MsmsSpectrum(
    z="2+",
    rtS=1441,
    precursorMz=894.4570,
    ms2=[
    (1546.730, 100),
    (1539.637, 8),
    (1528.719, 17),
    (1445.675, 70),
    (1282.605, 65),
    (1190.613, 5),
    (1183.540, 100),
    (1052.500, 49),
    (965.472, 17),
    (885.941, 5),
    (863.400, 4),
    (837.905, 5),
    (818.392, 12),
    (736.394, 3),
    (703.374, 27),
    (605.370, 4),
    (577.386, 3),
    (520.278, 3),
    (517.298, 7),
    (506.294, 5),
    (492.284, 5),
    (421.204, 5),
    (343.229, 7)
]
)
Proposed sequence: LKTYVMSFDGETLQR [0.99]
Modified residues: none | Calculated monoisotopic mass: 1786.8924 Da | Mass error: +4.0 ppm | Intensity explained: 93% | Cleavages seen: 9 of 14 | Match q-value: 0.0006 | Measured neutral mass: 1786.899 Da | Stretches of unproven order: G10-R15
What each peak is: b3 = 343.23; internal KTYV = 492.28; b4 = 506.29; b5 = 605.37; y6 = 703.37; b6 = 736.39; y7 = 818.39; y14++ = 837.91; precursor-NH3++ = 885.94; y8 = 965.47; y9 = 1052.50; y10 = 1183.54; y11 = 1282.61; y12 = 1445.68; y13-H2O = 1528.72; y13 = 1546.73

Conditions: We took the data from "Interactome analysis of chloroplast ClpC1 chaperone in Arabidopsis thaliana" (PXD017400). Species sampled: Arabidopsis thaliana. Recorded for this sample: material: rosette leaf, StrepTactin affinity eluate. Protein cleavage by trypsin. Instrument for these spectra: Q Exactive.